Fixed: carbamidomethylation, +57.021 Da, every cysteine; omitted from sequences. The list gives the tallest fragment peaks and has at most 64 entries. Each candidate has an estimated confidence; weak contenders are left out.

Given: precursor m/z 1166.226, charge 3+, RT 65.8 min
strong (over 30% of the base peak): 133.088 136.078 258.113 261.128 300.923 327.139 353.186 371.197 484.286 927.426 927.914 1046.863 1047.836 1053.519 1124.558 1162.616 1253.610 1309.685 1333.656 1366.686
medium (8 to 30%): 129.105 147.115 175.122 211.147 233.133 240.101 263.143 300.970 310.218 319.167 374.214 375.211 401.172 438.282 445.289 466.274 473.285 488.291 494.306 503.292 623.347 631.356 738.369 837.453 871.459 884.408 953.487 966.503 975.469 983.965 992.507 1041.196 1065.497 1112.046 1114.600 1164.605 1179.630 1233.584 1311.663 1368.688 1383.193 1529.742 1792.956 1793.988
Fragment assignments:
1053.519: y9
1253.610: y11
1124.558: y10
927.426: b16++
1366.686: y12
136.078: imm Y
983.965: b17++
966.503: y8
147.115: y1
129.105: y1-H2O
1065.497: b18++
1529.742: y13
401.172: b4
837.453: y7
494.306: y4
623.347: y5
738.369: y6
Top hit: SPSECSILMYRDEVADLYLEASEVDEAYIK as its M+1 isotope (weak)
Measured neutral mass: 3495.656 Da (M+1 peak)

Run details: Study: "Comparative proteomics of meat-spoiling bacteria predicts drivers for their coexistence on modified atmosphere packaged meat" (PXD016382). Recorded for this sample: material: bacterial cells; medium: meat simulation medium; time: exponential growth phase. enzyme=trypsin. Acquisition details: instrument Q Exactive HF-X, fragmentation HCD.